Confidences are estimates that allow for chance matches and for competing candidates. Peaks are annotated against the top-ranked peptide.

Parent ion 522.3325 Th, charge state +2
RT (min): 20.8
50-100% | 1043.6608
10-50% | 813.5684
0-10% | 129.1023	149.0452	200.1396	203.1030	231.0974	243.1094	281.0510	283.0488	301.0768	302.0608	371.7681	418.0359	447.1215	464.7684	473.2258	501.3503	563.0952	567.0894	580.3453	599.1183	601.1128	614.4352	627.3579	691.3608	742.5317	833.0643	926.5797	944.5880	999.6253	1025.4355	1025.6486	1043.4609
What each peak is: p+ = 1043.6608, y7+ = 813.5684, y5+ = 614.4352, b8+ = 926.5797, a2+ = 203.1030, y6+ = 742.5317, b2+ = 231.0974, y4+ = 501.3503, y6++ = 371.7681
Best match: TEAKLVRKV [high, 99%]
PTMs: none; Error: +0.5 ppm; Share of listed intensity explained: 69%; Cleavages seen: 5 of 8; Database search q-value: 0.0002; From protein: Complement component 1 Q subcomponent-binding protein, mitochondrial (C1QBP, Q07021); Protein positions: 116-124; Measured neutral mass: 1042.650 Da; Stretches of unproven order: T1-E2, V6-K8

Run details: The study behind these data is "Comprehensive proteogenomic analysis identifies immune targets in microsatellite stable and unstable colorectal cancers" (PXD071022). Sample organism: Homo sapiens. Sample conditions: material: primary tumor tissue (large intestine); clinical group: mucinous adenocarcinoma; extract: HLA class I peptides (W6/32 immunoprecipitation). Data were acquired on peptides that had not been treated with a protease. Run on Orbitrap Ascend.